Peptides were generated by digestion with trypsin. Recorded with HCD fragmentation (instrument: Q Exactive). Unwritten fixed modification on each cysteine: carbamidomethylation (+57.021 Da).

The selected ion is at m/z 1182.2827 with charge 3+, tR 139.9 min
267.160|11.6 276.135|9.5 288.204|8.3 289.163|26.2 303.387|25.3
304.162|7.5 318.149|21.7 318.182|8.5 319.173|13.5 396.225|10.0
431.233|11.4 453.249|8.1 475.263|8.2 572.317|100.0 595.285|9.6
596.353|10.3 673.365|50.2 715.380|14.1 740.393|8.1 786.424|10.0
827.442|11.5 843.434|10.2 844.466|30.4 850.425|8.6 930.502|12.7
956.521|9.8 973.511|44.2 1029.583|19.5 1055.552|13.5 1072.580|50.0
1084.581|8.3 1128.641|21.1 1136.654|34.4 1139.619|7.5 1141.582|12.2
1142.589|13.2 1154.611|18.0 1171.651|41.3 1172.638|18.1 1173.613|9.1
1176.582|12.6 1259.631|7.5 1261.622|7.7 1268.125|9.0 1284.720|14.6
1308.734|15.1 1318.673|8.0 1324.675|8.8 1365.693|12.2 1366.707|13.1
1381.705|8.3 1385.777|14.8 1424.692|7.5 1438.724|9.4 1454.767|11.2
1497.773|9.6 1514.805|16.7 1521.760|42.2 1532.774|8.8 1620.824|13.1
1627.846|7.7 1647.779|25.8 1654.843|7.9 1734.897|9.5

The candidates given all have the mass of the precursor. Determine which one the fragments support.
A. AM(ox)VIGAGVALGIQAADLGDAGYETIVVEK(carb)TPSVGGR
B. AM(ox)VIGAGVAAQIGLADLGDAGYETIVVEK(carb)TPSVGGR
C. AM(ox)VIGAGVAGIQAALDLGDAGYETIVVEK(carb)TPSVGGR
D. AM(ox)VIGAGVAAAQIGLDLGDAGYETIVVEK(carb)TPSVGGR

Answer: C
Matched b and y ions by option: 18 for A, 17 for B, 20 for C and 17 for D.

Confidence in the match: probable
Fragment ions:
289.16 → y3
318.15 → b3
431.23 → b4
475.26 → y5
572.32 → y6
673.37 → y7
715.38 → b8
786.42 → b9
827.44 → y8-NH3
843.43 → b10
844.47 → y8
956.52 → b11
973.51 → y9
1055.55 → y10-NH3
1072.58 → y10
1084.58 → b12
1154.61 → y11-NH3
1171.65 → y11
1284.72 → y12
1385.78 → y13
1454.77 → b16
1497.77 → y14-NH3
1514.81 → y14
1734.90 → y16